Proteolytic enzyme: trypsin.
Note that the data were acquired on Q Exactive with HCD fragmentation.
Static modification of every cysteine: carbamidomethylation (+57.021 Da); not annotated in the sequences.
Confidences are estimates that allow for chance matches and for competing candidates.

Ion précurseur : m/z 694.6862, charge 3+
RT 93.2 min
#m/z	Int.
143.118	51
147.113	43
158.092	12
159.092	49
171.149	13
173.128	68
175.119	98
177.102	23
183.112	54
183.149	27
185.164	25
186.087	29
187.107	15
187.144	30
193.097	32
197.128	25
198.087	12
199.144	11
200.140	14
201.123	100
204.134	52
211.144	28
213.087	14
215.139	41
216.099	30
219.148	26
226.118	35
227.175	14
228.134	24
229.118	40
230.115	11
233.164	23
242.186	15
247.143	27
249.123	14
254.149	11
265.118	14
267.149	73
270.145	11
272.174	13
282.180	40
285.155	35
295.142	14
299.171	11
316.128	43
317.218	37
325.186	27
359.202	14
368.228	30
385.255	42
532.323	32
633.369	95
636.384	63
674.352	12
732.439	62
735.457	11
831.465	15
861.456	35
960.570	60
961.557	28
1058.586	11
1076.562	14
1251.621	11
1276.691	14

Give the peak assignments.
y1	175.119
y3	385.255
y4	532.323
y5	633.369
y6	732.439
y9	1076.562
y11	1276.691
b2	295.142
y1-NH3	158.092
y3-NH3	368.228
a2	267.149

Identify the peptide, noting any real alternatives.
1) FFTLCHSLESQVTFPIR	99%

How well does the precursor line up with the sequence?
-1.8 ppm, based on a calculated m/z of 694.6874.

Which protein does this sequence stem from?
Dedicator of cytokinesis protein 8 (DOCK8, Q8NF50), residues 742 to 758.

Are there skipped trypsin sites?
No missed sites.